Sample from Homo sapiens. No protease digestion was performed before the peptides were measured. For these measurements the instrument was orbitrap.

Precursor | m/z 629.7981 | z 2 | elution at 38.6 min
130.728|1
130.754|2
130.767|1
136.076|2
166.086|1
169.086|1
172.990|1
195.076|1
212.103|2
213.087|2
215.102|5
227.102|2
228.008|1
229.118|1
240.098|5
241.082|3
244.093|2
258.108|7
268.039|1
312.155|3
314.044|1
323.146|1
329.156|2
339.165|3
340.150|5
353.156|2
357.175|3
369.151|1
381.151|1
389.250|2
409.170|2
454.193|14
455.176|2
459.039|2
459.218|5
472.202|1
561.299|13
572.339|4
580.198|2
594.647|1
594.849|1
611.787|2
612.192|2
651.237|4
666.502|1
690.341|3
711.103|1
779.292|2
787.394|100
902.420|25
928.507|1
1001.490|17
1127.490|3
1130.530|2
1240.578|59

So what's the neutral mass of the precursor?
The calculation (m/z − 1.00728) × 2 returns 1257.582 Da.

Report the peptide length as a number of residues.
It has 11 residues.

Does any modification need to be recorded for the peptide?
No.

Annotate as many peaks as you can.
389.250 = y3 +RTI, 561.299 = y5 +GD, 690.341 = y6 +E, 787.394 = y7 +P, 902.420 = y8 +D, 1001.490 = y9 +V, 1130.530 = y10 +E, 258.108 = b2 +QE, 357.175 = b3 +V, 472.202 = b4 +D, 1127.490 = b10, 240.098 = b2-H2O, 241.082 = b2-NH3, 339.165 = b3-H2O, 340.150 = b3-NH3, 454.193 = b4-H2O, 455.176 = b4-NH3, 213.087 = internal DP, 215.102 = internal VD, 227.102 = internal PE, 229.118 = internal EV, 312.155 = internal VDP, 329.156 = internal GDR

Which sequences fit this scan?
1. QEVDPEGDRTI (0.99)

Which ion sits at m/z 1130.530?
The peak at m/z 1130.530 is y10: the last 10 residues (EVDPEGDRTI), charge 1+.